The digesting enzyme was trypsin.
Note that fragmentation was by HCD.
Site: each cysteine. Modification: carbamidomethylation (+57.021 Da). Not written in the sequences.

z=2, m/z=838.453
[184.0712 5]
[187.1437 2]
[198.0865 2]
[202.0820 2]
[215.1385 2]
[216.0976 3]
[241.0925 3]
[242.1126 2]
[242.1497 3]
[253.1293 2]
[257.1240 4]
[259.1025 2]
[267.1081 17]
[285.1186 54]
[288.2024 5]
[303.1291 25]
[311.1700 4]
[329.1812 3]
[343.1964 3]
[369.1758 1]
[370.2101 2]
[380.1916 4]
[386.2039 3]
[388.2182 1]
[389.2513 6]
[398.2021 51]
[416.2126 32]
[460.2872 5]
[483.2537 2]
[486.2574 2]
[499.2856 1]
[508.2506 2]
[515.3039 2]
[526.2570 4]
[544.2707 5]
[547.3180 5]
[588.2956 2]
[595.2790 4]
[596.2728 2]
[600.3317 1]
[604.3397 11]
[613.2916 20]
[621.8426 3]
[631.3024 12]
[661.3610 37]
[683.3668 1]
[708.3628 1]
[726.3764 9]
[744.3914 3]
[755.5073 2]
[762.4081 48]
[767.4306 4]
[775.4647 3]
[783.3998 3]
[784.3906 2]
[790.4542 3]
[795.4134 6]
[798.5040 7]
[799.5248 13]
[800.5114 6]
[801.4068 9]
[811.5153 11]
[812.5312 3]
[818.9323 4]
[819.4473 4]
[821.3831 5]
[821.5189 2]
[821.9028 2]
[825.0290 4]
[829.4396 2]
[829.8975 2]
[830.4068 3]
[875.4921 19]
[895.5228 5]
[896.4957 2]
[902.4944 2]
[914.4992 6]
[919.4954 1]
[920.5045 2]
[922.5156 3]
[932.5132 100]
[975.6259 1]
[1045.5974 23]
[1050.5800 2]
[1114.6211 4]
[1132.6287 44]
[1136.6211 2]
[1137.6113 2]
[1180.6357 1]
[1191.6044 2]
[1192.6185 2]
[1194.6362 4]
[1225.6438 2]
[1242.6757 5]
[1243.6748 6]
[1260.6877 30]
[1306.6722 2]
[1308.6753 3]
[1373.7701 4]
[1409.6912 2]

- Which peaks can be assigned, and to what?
  288.2024: y2, 389.2513: y3, 460.2872: y4, 547.3180: y5, 604.3397: y6, 661.3610: y7, 762.4081: y8, 875.4921: y9, 932.5132: y10, 1045.5974: y11, 1132.6287: y12, 1260.6877: y13, 1373.7701: y14, 202.0820: b2, 303.1291: b3, 416.2126: b4, 544.2707: b5, 631.3024: b6, 744.3914: b7, 801.4068: b8, 914.4992: b9, 1114.6211: y12-18, 1242.6757: y13-18, 621.8426: y13-18^2+, 184.0712: b2-18, 285.1186: b3-18, 398.2021: b4-18, 526.2570: b5-18, 613.2916: b6-18, 726.3764: b7-18, 783.3998: b8-18, 388.2182: a4, 829.4396: prec-18^2+, 187.1437: internal TL-28, 198.0865: internal QS-18, 215.1385: internal TL, 216.0976: internal QS, 242.1497: internal LQ, 311.1700: internal LQS-18, 329.1812: internal LQS, 343.1964: internal TLQ, 386.2039: internal QSLG, 1243.6748: y13-18 isotope

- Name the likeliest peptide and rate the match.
  (carb)-GTTLQSLGLTGGSATIR, very strong, 99%

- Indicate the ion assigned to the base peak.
  Peak m/z 932.5132 -> y10: the last 10 residues (GLTGGSATIR), charge 1+.

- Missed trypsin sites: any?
  The peptide contains none.